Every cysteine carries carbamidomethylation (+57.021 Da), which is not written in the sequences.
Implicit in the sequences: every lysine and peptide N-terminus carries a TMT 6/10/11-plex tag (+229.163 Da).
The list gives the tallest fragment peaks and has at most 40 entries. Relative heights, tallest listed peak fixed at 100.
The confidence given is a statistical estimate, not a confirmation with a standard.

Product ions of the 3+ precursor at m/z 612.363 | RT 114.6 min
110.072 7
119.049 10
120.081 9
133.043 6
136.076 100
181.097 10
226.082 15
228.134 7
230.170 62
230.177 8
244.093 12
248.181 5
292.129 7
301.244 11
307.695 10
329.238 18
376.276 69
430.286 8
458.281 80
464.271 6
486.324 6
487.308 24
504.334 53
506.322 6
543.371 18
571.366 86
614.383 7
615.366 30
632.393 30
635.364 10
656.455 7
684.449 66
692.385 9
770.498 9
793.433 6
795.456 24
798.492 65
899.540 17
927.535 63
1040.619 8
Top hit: VEILNELYQQK, probability 0.99
Modifications: only the fixed ones; Elemental formula: C78[13C]8H141N17[15N]2O24; Calculated mass: 1834.0606 Da; Bonds covered: 10 of 10; From protein: Transport and Golgi organization protein 1 homolog (MIA3, Q5JRA6); Precursor neutral mass: 1834.067 Da
Peak labels:
136.08  imm. Y
571.37  b3
458.28  b2
376.28  y1
684.45  b4
798.49  b5
927.54  b6
230.17  tag ion
504.33  y2
632.39  y3
615.37  y3-NH3
795.46  y4
487.31  y2-NH3
543.37  a3
329.24  b1
899.54  a6
226.08  internal-NE-H2O
244.09  internal-NE
301.24  a1
770.50  a5
430.29  a2
1040.62  b7
292.13  internal-YQ
228.13  internal-LN
656.46  a4
614.38  y3-H2O
486.32  y2-H2O

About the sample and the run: organism=Homo sapiens. Sample details: run type: fraction series; material: cells; fraction: 6. The protease here was trypsin. MS/MS on Q Exactive HF, fragmentation by HCD.